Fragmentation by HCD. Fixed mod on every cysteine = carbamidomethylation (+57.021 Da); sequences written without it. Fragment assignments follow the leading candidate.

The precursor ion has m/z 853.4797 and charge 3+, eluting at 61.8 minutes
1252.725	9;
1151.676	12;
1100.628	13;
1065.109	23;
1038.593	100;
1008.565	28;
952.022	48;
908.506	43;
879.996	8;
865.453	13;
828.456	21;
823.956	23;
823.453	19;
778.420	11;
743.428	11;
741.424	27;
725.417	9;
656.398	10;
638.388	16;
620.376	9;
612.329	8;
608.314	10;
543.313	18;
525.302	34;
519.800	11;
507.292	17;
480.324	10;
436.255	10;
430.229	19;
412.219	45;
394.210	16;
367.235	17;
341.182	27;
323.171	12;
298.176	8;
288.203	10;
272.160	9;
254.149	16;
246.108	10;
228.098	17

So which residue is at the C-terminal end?
R, that is, arginine.

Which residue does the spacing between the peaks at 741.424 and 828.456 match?
Taking the difference yields 87.032, in agreement with serine (S), residue mass 87.032.

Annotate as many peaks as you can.
228.098 [b3-H2O+]; 246.108 [b3+]; 254.149 [internal ASL-H2O]; 272.160 [internal ASL]; 288.203 [y2+]; 298.176 [internal PLS]; 341.182 [b4-H2O+]; 412.219 [b5-H2O+]; 430.229 [b5+]; 519.800 [y9++]; 525.302 [b6-H2O+]; 543.313 [b6+]; 638.388 [b7-H2O+]; 656.398 [b7+]; 725.417 [b8-H2O+]; 741.424 [y6+]; 743.428 [b8+]; 823.453 [y15++]; 823.956 [y15++ 13C]; 828.456 [y7+]; 879.996 [y16++]; 908.506 [y17++]; 952.022 [y18++]; 1008.565 [y19++]; 1038.593 [y9+]; 1065.109 [y20++]; 1100.628 [y21++]; 1151.676 [y10+]; 1252.725 [y11+]

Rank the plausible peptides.
SASLALLSGLGQAHTLPLSPVQELR
Confidence in the match: high

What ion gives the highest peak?
The ion y9+ accounts for m/z 1038.593: the last 9 residues (PLSPVQELR), charge 1+.

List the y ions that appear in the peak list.
y2, y6, y7, y9, y10, y11, y15, y16, y17, y18, y19, y20 and y21.

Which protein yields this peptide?
Ras and Rab interactor 1 (RIN1, Q13671), residues 583 to 607.